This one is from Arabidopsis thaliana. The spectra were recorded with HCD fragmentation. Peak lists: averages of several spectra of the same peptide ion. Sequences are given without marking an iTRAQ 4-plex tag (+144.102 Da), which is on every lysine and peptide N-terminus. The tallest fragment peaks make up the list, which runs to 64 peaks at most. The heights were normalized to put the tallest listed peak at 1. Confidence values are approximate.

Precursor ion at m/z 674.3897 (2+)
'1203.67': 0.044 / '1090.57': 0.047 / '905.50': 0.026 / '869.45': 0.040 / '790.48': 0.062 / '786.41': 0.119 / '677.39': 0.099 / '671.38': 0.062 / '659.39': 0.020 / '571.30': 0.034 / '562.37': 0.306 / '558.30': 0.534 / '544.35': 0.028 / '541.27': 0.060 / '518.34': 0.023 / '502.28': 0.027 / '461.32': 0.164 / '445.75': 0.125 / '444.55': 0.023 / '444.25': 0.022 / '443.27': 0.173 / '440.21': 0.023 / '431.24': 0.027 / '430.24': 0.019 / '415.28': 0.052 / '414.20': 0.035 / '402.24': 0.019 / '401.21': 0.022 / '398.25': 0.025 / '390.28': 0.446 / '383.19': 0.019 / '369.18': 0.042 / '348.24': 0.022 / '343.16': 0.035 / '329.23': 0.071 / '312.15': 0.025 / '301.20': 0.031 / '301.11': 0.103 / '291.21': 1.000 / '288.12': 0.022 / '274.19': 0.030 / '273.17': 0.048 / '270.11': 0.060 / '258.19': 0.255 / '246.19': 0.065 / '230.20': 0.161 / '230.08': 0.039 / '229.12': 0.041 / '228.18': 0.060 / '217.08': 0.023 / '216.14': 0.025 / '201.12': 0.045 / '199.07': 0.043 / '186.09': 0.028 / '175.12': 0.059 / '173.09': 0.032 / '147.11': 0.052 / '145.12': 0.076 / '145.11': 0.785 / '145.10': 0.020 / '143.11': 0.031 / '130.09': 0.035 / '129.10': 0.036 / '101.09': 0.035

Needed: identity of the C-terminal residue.
K, that is, lysine.

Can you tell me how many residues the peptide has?
The peptide is 10 residues long.

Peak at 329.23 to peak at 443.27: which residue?
Spacing 114.04 -> asparagine (N), residue mass 114.04.

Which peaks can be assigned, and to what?
291.21: y1+
390.28: y2+
461.32: y3+
562.37: y4+
677.39: y5+
790.48: y6+
905.50: y7+
258.19: b1+
329.23: b2+
443.27: b3+
558.30: b4+
671.38: b5+
786.41: b6+
274.19: y1-NH3+
544.35: y4-H2O+
444.25: y7-H2O++
541.27: b4-NH3+
869.45: b7-H2O+
230.20: a1+
415.28: a3+
145.10: internal TA-CO
173.09: internal TA
186.09: internal AN
199.07: internal DT-H2O
201.12: internal DI-CO
217.08: internal DT
229.12: internal DI
230.08: internal ND
270.11: internal DTA-H2O
288.12: internal DTA
301.11: internal AND
343.16: internal NDI
401.21: internal IDTA
414.20: internal ANDI
145.11: intact tag

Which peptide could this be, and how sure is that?
LANDIDTAVK (99%)

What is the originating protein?
ATP-dependent zinc metalloprotease FTSH 8, chloroplastic (FTSH8, Q8W585), residues 607 to 616.

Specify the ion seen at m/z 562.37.
At m/z 562.37: y4+, corresponding to the last 4 residues (TAVK), charge 1+.